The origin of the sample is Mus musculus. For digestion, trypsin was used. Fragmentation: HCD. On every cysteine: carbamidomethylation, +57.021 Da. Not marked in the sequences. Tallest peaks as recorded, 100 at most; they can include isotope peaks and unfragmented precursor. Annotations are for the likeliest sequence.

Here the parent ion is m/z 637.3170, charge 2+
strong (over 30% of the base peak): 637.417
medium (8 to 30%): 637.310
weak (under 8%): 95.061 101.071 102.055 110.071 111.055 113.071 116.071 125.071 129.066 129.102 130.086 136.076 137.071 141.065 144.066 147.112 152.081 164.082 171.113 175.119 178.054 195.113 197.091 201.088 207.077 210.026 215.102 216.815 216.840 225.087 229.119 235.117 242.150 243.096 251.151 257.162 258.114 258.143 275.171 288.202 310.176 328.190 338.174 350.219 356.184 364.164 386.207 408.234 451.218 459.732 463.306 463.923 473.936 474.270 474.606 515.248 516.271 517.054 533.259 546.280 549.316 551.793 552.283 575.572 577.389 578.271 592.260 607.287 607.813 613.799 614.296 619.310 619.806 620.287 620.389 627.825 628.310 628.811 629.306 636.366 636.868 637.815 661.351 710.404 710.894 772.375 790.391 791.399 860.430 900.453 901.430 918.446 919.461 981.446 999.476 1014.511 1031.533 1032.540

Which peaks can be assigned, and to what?
147.112	y1+ +K
275.171	y2+ +Q
533.259	y4+ +EE
661.351	y5+ +K
790.391	y6+ +E
918.446	y7+ +Q
459.732	y7++
1031.533	y8+ +L
516.271	y8++
551.793	y9++ +A
243.096	b2+ +(ac)-EA
356.184	b3+ +L
999.476	b8+
129.102	y1-H2O+
130.086	y1-NH3+
257.162	y2-H2O+
258.143	y2-NH3+
386.207	y3-H2O+
515.248	y4-H2O+
772.375	y6-H2O+
900.453	y7-H2O+
901.430	y7-NH3+
451.218	y7-NH3++
1014.511	y8-NH3+
225.087	b2-H2O+
338.174	b3-H2O+
981.446	b8-H2O+
144.066	a1+
215.102	a2+
328.190	a3+
628.310	p-H2O++
101.071	imm. Q
102.055	imm. E
628.811	p-H2O++ isotope
791.399	y6+ isotope
1032.540	y8+ isotope

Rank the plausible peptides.
(ac)-EALQEKEEQK
Reliability: 85%
Runners-up: something unlisted, 15%

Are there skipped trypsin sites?
The missed-cleavage count is 1, with no cut after K6.